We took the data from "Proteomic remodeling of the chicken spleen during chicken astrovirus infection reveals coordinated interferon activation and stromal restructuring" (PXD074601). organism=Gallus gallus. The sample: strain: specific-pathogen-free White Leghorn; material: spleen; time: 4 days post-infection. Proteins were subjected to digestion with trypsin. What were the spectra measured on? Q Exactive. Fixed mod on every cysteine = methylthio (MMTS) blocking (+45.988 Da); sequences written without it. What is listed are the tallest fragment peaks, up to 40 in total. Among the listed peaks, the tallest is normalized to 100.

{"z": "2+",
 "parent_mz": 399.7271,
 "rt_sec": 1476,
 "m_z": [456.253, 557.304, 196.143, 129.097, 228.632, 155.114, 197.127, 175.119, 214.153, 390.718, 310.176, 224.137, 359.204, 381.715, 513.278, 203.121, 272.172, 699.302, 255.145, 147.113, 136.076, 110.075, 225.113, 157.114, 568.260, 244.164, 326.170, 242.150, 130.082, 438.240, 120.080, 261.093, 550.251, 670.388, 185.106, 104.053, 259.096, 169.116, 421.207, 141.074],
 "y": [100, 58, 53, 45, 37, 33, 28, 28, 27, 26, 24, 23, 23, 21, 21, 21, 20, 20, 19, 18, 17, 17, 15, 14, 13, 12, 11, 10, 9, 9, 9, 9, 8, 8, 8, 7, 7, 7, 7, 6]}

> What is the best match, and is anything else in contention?
QLTPSPR
Assignment confidence: probable, 95%

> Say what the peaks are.
175.119 = y1 +R | 272.172 = y2 +P | 359.204 = y3 +S | 456.253 = y4 +P | 228.632 = y4++ | 557.304 = y5 +T | 670.388 = y6 +L | 242.150 = b2 +QL | 255.145 = y2-NH3 | 224.137 = b2-H2O | 326.170 = b3-NH3 | 214.153 = a2 | 390.718 = parent-H2O++

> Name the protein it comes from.
Ovotransferrin (P02789), residues 354 to 360; the same sequence is also encoded elsewhere (other genes: 3).

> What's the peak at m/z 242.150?
At m/z 242.150: b2, corresponding to the first 2 residues (QL), charge 1+.

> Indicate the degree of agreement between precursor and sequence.
The theoretical value, m/z 399.7271, yields a relative error of +0.1 ppm.

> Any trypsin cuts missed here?
Zero missed sites.